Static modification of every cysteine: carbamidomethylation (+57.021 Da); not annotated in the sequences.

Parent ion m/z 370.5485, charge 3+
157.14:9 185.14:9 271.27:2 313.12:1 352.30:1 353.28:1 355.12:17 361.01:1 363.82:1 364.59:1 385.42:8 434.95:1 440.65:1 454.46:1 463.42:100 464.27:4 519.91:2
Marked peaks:
463.42 → y9^2
157.14 → a2
185.14 → b2
385.42 → y7^2
519.91 → y10^2
Ranked matches: {"ALGVLN(deam)GHLSK": "strong, 90%"}
Monoisotopic mass: 1108.6241 Da
Matched intensity: 79%

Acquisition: Source organism: Magallana gigas. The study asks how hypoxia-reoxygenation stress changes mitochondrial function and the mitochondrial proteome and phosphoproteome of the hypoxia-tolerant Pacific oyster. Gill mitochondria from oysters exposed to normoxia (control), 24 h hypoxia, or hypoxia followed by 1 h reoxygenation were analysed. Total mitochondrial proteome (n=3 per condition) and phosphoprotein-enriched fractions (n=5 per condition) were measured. The sample: material: gill mitochondria; extract: phosphoprotein-enriched mitochondrial proteins. The proteins underwent trypsin digestion. Spectra were acquired by CID fragmentation. Fragments were measured at unit resolution, so match them within 0.5 m/z.